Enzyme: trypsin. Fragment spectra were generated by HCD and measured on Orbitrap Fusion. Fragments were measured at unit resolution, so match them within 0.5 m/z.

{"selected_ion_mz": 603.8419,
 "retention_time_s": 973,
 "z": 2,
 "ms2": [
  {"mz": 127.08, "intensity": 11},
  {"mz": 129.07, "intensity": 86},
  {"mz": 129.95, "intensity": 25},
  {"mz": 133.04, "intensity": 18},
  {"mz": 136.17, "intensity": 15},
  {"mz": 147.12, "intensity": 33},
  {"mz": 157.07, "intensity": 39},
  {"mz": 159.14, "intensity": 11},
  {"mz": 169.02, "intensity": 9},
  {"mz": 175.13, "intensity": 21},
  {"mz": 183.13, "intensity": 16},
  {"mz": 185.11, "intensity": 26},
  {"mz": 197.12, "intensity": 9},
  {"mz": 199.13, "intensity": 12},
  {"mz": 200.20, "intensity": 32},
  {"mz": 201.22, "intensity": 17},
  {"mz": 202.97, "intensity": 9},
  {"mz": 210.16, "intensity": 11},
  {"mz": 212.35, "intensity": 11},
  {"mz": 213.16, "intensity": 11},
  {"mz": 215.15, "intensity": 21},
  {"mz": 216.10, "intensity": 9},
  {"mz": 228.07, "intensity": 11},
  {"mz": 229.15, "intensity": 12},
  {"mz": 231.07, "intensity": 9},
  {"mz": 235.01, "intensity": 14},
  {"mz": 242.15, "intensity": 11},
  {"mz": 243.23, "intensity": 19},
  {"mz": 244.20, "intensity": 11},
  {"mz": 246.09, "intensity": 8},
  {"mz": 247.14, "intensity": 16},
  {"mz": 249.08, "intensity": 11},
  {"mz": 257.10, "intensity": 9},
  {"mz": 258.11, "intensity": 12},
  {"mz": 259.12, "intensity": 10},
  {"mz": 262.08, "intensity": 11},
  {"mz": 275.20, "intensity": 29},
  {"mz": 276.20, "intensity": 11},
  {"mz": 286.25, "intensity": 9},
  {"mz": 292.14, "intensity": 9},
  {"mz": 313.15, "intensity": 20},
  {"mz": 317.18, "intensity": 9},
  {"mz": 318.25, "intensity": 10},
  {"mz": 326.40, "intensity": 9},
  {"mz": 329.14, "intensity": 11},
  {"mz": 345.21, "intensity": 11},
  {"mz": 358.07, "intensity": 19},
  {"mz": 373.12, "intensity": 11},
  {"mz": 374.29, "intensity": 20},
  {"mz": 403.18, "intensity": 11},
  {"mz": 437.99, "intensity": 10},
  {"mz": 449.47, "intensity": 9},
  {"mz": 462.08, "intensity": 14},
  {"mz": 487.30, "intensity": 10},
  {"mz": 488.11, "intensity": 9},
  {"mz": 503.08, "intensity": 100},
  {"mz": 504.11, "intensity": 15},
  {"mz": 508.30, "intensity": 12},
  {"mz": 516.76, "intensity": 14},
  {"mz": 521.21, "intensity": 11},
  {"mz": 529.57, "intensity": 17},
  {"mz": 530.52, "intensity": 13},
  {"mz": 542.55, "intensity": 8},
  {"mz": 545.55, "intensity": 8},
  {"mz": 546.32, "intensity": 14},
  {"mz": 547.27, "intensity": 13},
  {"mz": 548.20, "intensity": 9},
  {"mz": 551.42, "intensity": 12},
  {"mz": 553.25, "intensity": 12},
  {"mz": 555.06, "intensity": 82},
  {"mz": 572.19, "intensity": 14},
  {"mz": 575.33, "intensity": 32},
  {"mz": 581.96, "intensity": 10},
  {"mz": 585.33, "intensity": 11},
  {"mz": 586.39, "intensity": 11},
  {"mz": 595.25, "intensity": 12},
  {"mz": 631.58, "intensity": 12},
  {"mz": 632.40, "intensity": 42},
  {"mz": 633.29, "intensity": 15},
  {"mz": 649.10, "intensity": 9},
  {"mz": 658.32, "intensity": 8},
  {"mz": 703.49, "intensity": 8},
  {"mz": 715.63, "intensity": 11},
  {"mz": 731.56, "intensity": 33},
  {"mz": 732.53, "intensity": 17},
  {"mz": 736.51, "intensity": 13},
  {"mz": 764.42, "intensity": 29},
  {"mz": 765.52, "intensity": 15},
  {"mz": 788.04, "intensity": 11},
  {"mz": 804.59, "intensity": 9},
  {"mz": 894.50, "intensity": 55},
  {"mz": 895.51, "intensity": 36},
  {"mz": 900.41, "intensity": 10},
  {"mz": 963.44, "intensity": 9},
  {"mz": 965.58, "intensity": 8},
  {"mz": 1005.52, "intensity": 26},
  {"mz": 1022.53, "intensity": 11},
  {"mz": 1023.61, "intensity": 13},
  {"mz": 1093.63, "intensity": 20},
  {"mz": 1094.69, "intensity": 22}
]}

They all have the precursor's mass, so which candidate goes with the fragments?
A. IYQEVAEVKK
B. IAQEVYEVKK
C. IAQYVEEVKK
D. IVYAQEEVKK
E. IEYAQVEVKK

C; IAQYVEEVKK. b and y ion matches: 8 for A, 12 for B, 15 for C, 11 for D and 8 for E.

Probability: 99%
Peaks accounted for: 129.07 y1-H2O | 136.17 imm. Y | 147.12 y1 | 157.07 a2 | 185.11 b2 | 275.20 y2 | 313.15 b3 | 374.29 y3 | 575.33 b5 | 632.40 y5 | 633.29 y5 M+1 | 731.56 y6 | 732.53 y6 M+1 | 894.50 y7 | 895.51 y7 M+1 | 1005.52 y8-NH3 | 1022.53 y8 | 1093.63 y9